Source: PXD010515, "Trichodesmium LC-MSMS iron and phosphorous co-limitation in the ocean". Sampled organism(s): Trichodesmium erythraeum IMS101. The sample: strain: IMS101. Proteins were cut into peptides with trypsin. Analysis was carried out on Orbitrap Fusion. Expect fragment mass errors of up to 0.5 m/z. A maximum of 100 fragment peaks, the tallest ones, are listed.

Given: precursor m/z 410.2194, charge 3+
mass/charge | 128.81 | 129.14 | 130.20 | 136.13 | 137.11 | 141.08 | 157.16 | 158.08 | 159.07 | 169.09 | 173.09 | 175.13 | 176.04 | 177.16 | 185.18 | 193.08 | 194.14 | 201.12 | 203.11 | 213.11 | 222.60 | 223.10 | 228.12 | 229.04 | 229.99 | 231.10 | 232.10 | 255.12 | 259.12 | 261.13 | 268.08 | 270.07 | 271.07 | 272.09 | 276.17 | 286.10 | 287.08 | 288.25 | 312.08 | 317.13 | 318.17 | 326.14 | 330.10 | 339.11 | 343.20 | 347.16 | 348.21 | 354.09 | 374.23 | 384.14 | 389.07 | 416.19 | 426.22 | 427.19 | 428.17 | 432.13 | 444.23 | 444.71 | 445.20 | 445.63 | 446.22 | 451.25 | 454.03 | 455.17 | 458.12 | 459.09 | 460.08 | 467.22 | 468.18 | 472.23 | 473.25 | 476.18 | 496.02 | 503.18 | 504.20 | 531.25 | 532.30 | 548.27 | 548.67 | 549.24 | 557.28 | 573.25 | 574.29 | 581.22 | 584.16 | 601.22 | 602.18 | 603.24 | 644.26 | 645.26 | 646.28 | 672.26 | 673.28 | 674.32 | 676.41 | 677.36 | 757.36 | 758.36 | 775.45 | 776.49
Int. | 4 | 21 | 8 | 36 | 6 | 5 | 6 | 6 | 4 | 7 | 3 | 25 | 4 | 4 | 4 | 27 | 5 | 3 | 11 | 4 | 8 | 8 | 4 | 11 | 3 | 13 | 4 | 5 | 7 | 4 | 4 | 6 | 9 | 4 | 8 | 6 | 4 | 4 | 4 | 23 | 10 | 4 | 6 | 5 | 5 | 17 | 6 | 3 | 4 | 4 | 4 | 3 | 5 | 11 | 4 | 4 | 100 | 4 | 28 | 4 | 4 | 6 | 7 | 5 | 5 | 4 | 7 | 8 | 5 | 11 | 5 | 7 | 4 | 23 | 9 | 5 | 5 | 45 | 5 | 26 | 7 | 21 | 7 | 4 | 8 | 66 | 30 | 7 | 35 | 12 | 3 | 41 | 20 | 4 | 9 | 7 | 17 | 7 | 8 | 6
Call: RWEEAIPATR
Reliability: 99%
Molecular formula: C54H85N17O16
Precursor mass error: +0.3 ppm
Bond coverage: 7 of 9
Protein's organism: Trichodesmium erythraeum
Annotation: {"444.23": "y4 or a3", "601.22": "b4", "672.26": "b5", "602.18": "b4 iso1", "175.13": "y1", "573.25": "a4", "129.14": "a1", "673.28": "b5 iso1", "347.16": "y3", "757.36": "y7", "472.23": "b3", "427.19": "y4-NH3", "276.17": "y2", "557.28": "y5", "758.36": "y7 iso1", "343.20": "b2", "426.22": "y4-H2O", "428.17": "y4-NH3 iso1"}